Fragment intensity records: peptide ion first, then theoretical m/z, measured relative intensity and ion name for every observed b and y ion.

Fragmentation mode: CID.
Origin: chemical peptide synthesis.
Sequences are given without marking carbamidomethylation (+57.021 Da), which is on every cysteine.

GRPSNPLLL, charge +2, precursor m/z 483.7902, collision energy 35
418.243=100.0 = b8++;
722.394=11.0 = b7+;
361.701=6.4 = b7++;
245.186=6.3 = y2+;
455.279=3.1 = y8++;
455.323=3.1 = y4+;
512.258=3.1 = b5+;
835.478=2.5 = b8+;
753.451=0.9 = y7+;
305.159=0.6 = b6++;
214.130=0.4 = b2+;
398.215=0.2 = b4+;
569.366=0.1 = y5+;
609.310=0.1 = b6+;
358.270=0.1 = y3+;
311.183=0.1 = b3+

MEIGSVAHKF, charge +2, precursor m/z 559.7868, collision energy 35
477.247=100.0 = b9++;
429.745=93.0 = y8++;
858.483=89.0 = y8+;
261.090=84.5 = b2+;
745.399=82.6 = y7+;
431.196=31.1 = b4+;
431.240=31.1 = y3+;
825.392=29.8 = b8+;
494.267=29.6 = y9++;
502.277=25.6 = y4+;
688.333=23.6 = b7+;
688.378=23.6 = y6+;
294.181=22.5 = y2+;
374.174=20.3 = b3+;
953.487=17.6 = b9+;
601.346=15.6 = y5+;
166.086=12.4 = y1+;
987.526=10.7 = y9+;
413.200=8.4 = b8++;
518.228=6.3 = b5+;
617.296=3.6 = b6+;
344.692=2.8 = y6++;
373.203=2.0 = y7++;
301.176=1.3 = y5++

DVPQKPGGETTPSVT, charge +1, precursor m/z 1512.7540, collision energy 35
1298.659=100.0 = y13+;
1397.727=88.6 = y14+;
945.452=57.8 = y10+;
1393.696=22.7 = b14+;
1073.547=19.4 = y11+;
1110.543=9.8 = b11+;
908.447=2.9 = b9+;
1201.606=2.1 = y12+;
1294.627=1.9 = b13+;
1009.495=1.8 = b10+;
665.362=1.2 = b6+;
791.378=0.9 = y8+;
848.400=0.8 = y9+;
504.266=0.6 = y5+;
1207.595=0.4 = b12+;
779.405=0.4 = b8+;
722.383=0.4 = b7+;
568.309=0.4 = b5+;
734.357=0.4 = y7+;
605.314=0.2 = y6+;
440.214=0.2 = b4+

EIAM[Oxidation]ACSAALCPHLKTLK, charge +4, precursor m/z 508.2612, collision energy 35
590.847=100.0 = y10++;
590.949=100.0 = b16+++;
669.882=40.3 = y12++;
555.329=27.3 = y9++;
626.366=26.0 = y11++;
523.946=17.7 = y14+++;
394.234=13.9 = y10+++;
596.637=12.7 = y16+++;
446.924=10.7 = y12+++;
417.913=9.9 = y11+++;
461.206=6.8 = b4+;
370.555=4.3 = y9+++;
418.771=3.7 = y7++;
489.340=3.7 = y4+;
692.274=3.3 = b6+;
779.306=2.3 = b7+;
628.644=2.2 = b17+++;
332.860=2.0 = y8+++;
532.244=1.8 = b5+;
850.343=1.7 = b8+;
749.897=1.2 = y13++;
243.134=1.1 = b2+;
260.197=1.0 = y2+;
634.332=0.9 = y17+++;
602.424=0.8 = y5+;
201.479=0.8 = y5+++;
921.380=0.7 = b9+;
361.245=0.5 = y3+;
771.349=0.4 = b14++;
301.715=0.4 = y5++;
714.807=0.3 = b13++;
836.535=0.3 = y7+;
785.416=0.3 = y14++;
279.517=0.2 = y7+++;
245.173=0.2 = y4++;
858.933=0.1 = y15++;
147.113=0.1 = y1+;
996.566=0.1 = y8+;
835.397=0.1 = b15++;
247.166=0.1 = y6+++;
181.126=0.1 = y3++

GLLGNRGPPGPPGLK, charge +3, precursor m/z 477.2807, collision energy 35
573.823=100.0 = y12++;
630.365=79.9 = y13++;
665.398=11.3 = y7+;
383.222=10.8 = b8++;
171.113=10.3 = b2+;
284.197=7.8 = b3+;
545.312=6.4 = y11++;
611.362=4.6 = b6+;
410.240=4.0 = y9++;
381.729=3.3 = y8++;
668.384=2.5 = b7+;
460.259=1.8 = b10++;
431.748=1.3 = b9++;
511.324=1.1 = y5+;
341.218=1.0 = b4+;
568.345=0.9 = y6+;
642.365=0.8 = b14++;
488.290=0.7 = y10++;
333.203=0.7 = y7++;
334.696=0.7 = b7++;
762.451=0.6 = y8+;
819.472=0.3 = y9+;
765.437=0.3 = b8+;
256.166=0.3 = y5++;
585.823=0.3 = b13++;
414.271=0.3 = y4+;
508.785=0.2 = b11++;
306.185=0.2 = b6++;
260.197=0.2 = y2+;
147.113=0.1 = y1+;
686.907=0.1 = y14++;
159.113=0.1 = y3++;
317.218=0.1 = y3+;
919.511=0.1 = b10+;
1113.616=0.1 = b12+

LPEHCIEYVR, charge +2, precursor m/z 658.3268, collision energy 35
601.785=100.0 = y9++;
488.737=54.5 = y7++;
839.408=41.0 = y6+;
976.467=29.2 = y7+;
679.377=16.2 = y5+;
1105.510=15.2 = y8+;
566.293=12.6 = y4+;
437.251=12.2 = y3+;
553.258=9.1 = y8++;
879.403=6.8 = b7+;
637.276=4.8 = b5+;
1141.535=4.6 = b9+;
477.246=4.1 = b4+;
750.360=3.3 = b6+;
340.187=2.2 = b3+;
340.192=2.2 = y5++;
1042.466=2.1 = b8+;
1202.562=2.0 = y9+;
274.187=1.5 = y2+;
211.144=1.2 = b2+;
420.208=0.9 = y6++;
571.271=0.3 = b9++;
375.684=0.1 = b6++;
440.205=0.1 = b7++;
319.142=0.1 = b5++

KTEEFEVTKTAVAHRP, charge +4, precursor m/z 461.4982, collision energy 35
572.297=100.0 = y15+++;
452.586=48.8 = y12+++;
490.785=44.4 = y9++;
360.549=36.6 = y10+++;
540.320=33.4 = y10++;
409.231=33.1 = y3+;
742.896=31.7 = y13++;
480.268=30.3 = y4+;
604.841=20.4 = y11++;
440.262=18.8 = y8++;
632.825=17.8 = b11++;
764.346=14.1 = b6+;
240.638=12.1 = y4++;
538.614=11.8 = y14+++;
579.336=11.1 = y5+;
678.375=10.4 = y12++;
376.214=10.2 = y7++;
205.119=9.6 = y3++;
682.359=9.4 = b12++;
635.304=8.8 = b5+;
272.172=8.2 = y2+;
482.735=8.1 = b8++;
327.526=7.3 = y9+++;
488.235=7.2 = b4+;
751.421=7.1 = y7+;
863.415=4.5 = b7+;
650.373=4.4 = y6+;
290.172=4.1 = y5++;
230.150=3.9 = b2+;
964.462=3.3 = b8+;
432.211=3.2 = b7++;
495.600=2.8 = y13+++;
717.877=2.6 = b13++;
807.418=2.6 = y14++;
293.843=2.5 = y8+++;
382.677=2.4 = b6++;
403.563=2.3 = y11+++;
864.457=2.2 = b15++;
524.607=2.1 = b14+++;
597.306=1.9 = b10++;
325.690=1.7 = y6++;
359.193=1.6 = b3+;
364.857=1.5 = b9+++;
455.242=1.0 = b12+++;
879.516=0.5 = y8+;
478.921=0.5 = b13+++;
1092.557=0.3 = b9+;
980.564=0.2 = y9+;
786.407=0.2 = b14++;
217.463=0.2 = y6+++;
251.145=0.1 = y7+++;
318.155=0.1 = b5++;
1208.675=0.1 = y11+;
1264.642=0.1 = b11+;
160.761=0.1 = y4+++;
1193.605=0.1 = b10+;
180.100=0.1 = b3++

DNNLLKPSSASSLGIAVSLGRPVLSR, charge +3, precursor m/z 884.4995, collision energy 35
977.558=100.0 = y20++;
1041.605=48.1 = y21++;
457.204=7.1 = b4+;
570.288=4.0 = b5+;
344.120=4.0 = b3+;
571.356=2.8 = y5+;
969.500=2.2 = b9+;
806.481=2.1 = y16++;
784.918=1.9 = b16++;
963.021=1.3 = b20++;
542.335=1.1 = y10++;
1239.190=1.1 = b25++;
1089.598=0.9 = b22++;
1041.071=0.9 = b21++;
662.907=0.8 = y13++;
762.965=0.8 = y15++;
1384.707=0.7 = b14+;
719.449=0.6 = y14++;
1139.132=0.5 = b23++;
1211.711=0.4 = y24++;
664.346=0.4 = b13++;
795.436=0.4 = b7+;
577.854=0.4 = y11++;
834.452=0.4 = b17++;
698.383=0.3 = b6+;
984.595=0.3 = y9+;
1083.663=0.3 = y10+;
692.857=0.3 = b14++;
492.801=0.2 = y9++;
1324.806=0.2 = y13+;
634.396=0.2 = y12++;
934.510=0.2 = b19++;
449.285=0.1 = y8++;
727.457=0.1 = y6+;
375.235=0.1 = y3+;
1327.685=0.1 = b13+;
485.254=0.1 = b9++;
1127.569=0.1 = b11+;
262.151=0.1 = y2+;
1497.791=0.1 = b15+;
1568.828=0.1 = b16+;
1214.601=0.1 = b12+;
1267.784=0.1 = y12+;
607.804=0.1 = b12++;
1667.896=0.1 = b17+;
364.232=0.1 = y6++;
897.563=0.1 = y8+;
474.303=0.1 = y4+;
1437.890=0.1 = y14+;
564.288=0.1 = b11++;
398.222=0.1 = b7++;
1682.991=0.1 = y17+;
1925.034=0.1 = b20+;
1611.954=0.1 = y16+;
877.968=0.1 = b18++;
1524.922=0.1 = y15+;
286.182=0.1 = y5++

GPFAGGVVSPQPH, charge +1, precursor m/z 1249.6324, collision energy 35
997.510=100.0 = b11+;
1095.558=57.6 = y11+;
948.490=53.1 = y10+;
565.273=44.8 = y5+;
478.241=40.5 = y4+;
877.453=28.1 = y9+;
772.399=27.5 = b9+;
664.341=25.2 = y6+;
1094.563=17.4 = b12+;
685.367=16.5 = b8+;
820.431=14.8 = y8+;
869.452=11.3 = b10+;
763.410=10.4 = y7+;
586.298=8.1 = b7+;
1192.611=6.4 = y12+;
487.230=3.2 = b6+;
430.208=1.7 = b5+;
381.188=1.2 = y3+;
373.187=1.0 = b4+

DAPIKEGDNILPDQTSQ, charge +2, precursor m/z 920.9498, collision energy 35
675.294=100.0 = y6+;
1166.605=84.6 = b11+;
827.918=38.7 = y15++;
788.378=32.7 = y7+;
1053.521=23.7 = b10+;
847.915=15.9 = b16++;
863.436=11.3 = y16++;
826.394=5.6 = b8+;
804.399=4.5 = b15++;
901.463=4.4 = y8+;
1316.596=4.1 = y12+;
1015.505=3.6 = y9+;
1506.743=2.7 = b14+;
1187.554=2.5 = y11+;
1378.685=2.3 = b13+;
654.346=2.2 = b6+;
397.208=2.0 = b4+;
711.367=1.8 = b7+;
1444.691=1.7 = y13+;
1607.791=1.6 = b15+;
940.437=1.5 = b9+;
753.875=1.5 = b14++;
1263.658=1.3 = b12+;
1130.532=1.3 = y10+;
463.215=1.2 = y4+;
779.391=1.1 = y14++;
1694.823=1.0 = b16+;
578.242=0.9 = y5+;
525.303=0.8 = b5+;
632.333=0.7 = b12++;
335.156=0.6 = y3+;
722.849=0.6 = y13++;
284.124=0.3 = b3+;
1557.776=0.3 = y14+;
527.264=0.2 = b10++;
1654.828=0.1 = y15+

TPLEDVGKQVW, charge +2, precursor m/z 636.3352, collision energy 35
1067.573=100.0 = b10+;
534.290=60.3 = b10++;
968.505=46.6 = b9+;
617.341=32.8 = y5+;
840.446=28.2 = b8+;
556.261=23.4 = b5+;
205.097=22.6 = y1+;
831.436=22.4 = y7+;
655.330=21.1 = b6+;
716.409=20.2 = y6+;
304.166=18.7 = y2+;
585.811=16.3 = y10++;
960.479=12.8 = y8+;
441.234=12.6 = b4+;
484.756=12.1 = b9++;
560.319=7.9 = y4+;
312.192=7.8 = b3+;
1073.563=7.6 = y9+;
712.351=5.6 = b7+;
432.224=4.6 = y3+;
537.285=4.5 = y9++;
420.727=1.6 = b8++;
199.108=1.3 = b2+;
416.222=0.6 = y7++;
1170.615=0.5 = y10+;
309.174=0.2 = y5++